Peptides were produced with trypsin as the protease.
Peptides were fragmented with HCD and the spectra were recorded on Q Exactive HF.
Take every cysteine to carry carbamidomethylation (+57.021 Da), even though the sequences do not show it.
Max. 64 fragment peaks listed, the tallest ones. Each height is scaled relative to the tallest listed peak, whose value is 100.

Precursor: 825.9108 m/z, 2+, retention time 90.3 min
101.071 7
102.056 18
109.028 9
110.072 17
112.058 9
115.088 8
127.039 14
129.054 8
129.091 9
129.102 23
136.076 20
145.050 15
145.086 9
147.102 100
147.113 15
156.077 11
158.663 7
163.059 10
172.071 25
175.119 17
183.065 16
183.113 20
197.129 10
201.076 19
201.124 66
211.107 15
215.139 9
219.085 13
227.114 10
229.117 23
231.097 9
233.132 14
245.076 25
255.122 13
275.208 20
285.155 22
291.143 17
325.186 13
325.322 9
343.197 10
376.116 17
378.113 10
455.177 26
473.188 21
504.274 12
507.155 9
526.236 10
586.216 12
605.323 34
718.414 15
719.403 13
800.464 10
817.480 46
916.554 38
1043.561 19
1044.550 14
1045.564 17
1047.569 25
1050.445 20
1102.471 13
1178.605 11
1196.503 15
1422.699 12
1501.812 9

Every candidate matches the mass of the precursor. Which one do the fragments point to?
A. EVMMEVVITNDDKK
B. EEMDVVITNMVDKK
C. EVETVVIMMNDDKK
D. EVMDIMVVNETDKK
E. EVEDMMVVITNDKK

E, which is EVEDMMVVITNDKK. Ion matches (b and y): 4 for A, 3 for B, 4 for C, 4 for D and 12 for E.

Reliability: confident, 99%
Labelled peaks:
147.113	y1
275.208	y2
504.274	y4
605.323	y5
718.414	y6
817.480	y7
916.554	y8
1047.569	y9
1178.605	y10
1422.699	y12
229.117	b2
473.188	b4
129.102	y1-H2O
800.464	y7-NH3
211.107	b2-H2O
455.177	b4-H2O
586.216	b5-H2O
102.056	a1
201.124	a2
376.116	internal EDM
378.113	internal DMM
507.155	internal EDMM